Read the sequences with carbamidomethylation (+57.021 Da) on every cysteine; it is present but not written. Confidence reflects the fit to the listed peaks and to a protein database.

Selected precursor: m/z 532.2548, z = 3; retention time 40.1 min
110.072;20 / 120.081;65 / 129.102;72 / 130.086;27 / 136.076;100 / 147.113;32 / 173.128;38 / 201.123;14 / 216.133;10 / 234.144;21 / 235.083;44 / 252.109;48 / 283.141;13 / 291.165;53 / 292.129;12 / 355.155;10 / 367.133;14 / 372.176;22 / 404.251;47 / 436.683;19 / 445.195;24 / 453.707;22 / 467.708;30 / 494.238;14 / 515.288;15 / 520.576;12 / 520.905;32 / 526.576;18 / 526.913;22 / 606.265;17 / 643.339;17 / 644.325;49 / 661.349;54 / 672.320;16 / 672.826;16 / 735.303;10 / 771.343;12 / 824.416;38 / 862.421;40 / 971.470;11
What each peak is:
y1 +K	147.113
y2 +S	234.144
y3 +G	291.165
y4 +I	404.251
y6 +QE	661.349
y7 +Y	824.416
y8 +F	971.470
y11++ +DKE	672.320
y12+++ +H	494.238
b2 +NH	252.109
b3 +D	367.133
b6 +KEF	771.343
b7++ +Y	467.708
y1-H2O	129.102
y1-NH3	130.086
y2-H2O	216.133
y5-H2O	515.288
y6-H2O	643.339
y6-NH3	644.325
b2-NH3	235.083
b5-H2O	606.265
parent-NH3+++	526.576
int. YQ	292.129
imm. H	110.072
imm. F	120.081
imm. Y	136.076
parent-NH3+++ isotope	526.913
y11++ isotope	672.826
Suggested sequence: NHDKEFYQEIGSK, probability 99%
Modifications: none | Chemical formula: C70H103N19O24 | Monoisotopic mass: 1593.7423 Da | Mass error: +0.1 ppm | Intensity explained: 78% | Bonds covered: 10 of 12 | Organism: Bacillus atrophaeus | Residues whose order the peaks leave open: K4-E5, Q8-E9

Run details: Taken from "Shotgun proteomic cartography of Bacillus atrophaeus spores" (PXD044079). In terms of species, the sample is from Bacillus atrophaeus ATCC 9372. Conditions of this sample: strain: ATCC 9372; material: spores; extract: SDS-PAGE single band, trypsin digest. Enzyme: trypsin. Data were collected on Q Exactive HF.